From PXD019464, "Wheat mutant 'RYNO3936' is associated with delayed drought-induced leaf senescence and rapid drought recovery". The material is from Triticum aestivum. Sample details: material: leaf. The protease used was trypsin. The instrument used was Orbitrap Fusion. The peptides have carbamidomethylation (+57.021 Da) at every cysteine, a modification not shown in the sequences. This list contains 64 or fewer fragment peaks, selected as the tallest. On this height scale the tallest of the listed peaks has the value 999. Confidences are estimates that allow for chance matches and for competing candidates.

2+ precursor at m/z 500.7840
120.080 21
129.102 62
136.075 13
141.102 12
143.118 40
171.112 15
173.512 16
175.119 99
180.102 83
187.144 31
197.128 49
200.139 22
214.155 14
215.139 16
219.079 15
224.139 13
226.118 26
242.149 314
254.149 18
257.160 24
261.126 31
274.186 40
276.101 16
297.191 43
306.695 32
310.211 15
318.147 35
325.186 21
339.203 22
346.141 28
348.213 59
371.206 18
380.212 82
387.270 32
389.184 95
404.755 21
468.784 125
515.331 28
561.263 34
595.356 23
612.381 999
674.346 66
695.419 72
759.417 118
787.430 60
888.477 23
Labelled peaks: 612.381 [y5]; 242.149 [b3]; 468.784 [precursor-CH4SO++]; 759.417 [y6]; 175.119 [y1]; 389.184 [b4]; 380.212 [y6++]; 695.419 [y6-CH4SO]; 348.213 [y6-CH4SO++]; 143.118 [internal GL-CO]; 274.186 [y2]; 318.147 [internal GLM[+15.9949]]; 306.695 [y5++]; 387.270 [y3]; 261.126 [internal LM[+15.9949]]; 515.331 [y4]; 226.118 [internal PQ]; 257.160 [y2-NH3]; 595.356 [y5-NH3]; 339.203 [internal PQI]; 325.186 [b4-CH4SO]; 171.112 [internal GL]; 214.155 [a3]; 224.139 [b3-H2O]
Shortlist: {"AGLM[+15.9949]PQIVR": 0.99}
PTMs: oxidation on M4
Molecular formula: C43H77N13O12S
Calculated monoisotopic mass: 999.5535 Da
Matched intensity: 78%
Bonds covered: 6 of 8
Species: Triticum aestivum